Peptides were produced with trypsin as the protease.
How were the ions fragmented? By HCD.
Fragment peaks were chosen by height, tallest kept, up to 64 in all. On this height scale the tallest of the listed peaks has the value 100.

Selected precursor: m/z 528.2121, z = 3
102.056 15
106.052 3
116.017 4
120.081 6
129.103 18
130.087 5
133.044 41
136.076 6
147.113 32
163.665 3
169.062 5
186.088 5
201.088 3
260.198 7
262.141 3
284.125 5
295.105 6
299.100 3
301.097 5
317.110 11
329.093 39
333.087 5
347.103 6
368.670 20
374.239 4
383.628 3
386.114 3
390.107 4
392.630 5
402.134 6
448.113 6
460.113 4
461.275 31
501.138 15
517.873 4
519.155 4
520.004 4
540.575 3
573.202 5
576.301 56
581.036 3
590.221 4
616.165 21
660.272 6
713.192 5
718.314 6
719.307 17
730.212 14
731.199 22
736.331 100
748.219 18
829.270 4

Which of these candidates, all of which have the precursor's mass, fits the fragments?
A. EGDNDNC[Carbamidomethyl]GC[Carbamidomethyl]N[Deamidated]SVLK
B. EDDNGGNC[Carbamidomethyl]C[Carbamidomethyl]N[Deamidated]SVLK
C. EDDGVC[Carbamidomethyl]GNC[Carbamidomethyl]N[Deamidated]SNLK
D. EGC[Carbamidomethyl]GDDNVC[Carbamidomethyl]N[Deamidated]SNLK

Candidate D, EGC[Carbamidomethyl]GDDNVC[Carbamidomethyl]N[Deamidated]SNLK. Count the b and y ions that match: 2 for A, 2 for B, 7 for C and 10 for D.

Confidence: 98%
Fragment annotation: 102.056 a1 | 129.103 y1-18 | 130.087 y1-17 | 133.044 immonium C(cam) | 147.113 y1 | 169.062 b2-18 | 260.198 y2 | 299.100 int. N[Deamidated]SN-18 | 317.110 int. N[Deamidated]SN | 329.093 b3-18 | 333.087 int. C[Carbamidomethyl]GD | 347.103 b3 | 368.670 y6(2+) | 374.239 y3 | 386.114 b4-18 | 390.107 int. GC[Carbamidomethyl]GD | 448.113 int. C[Carbamidomethyl]GDD | 461.275 y4 | 501.138 b5-18 | 519.155 b5 | 576.301 y5 | 616.165 b6-18 | 718.314 y6-18 | 719.307 y6-17 | 730.212 b7-18 | 731.199 b7-17 | 736.331 y6 | 748.219 b7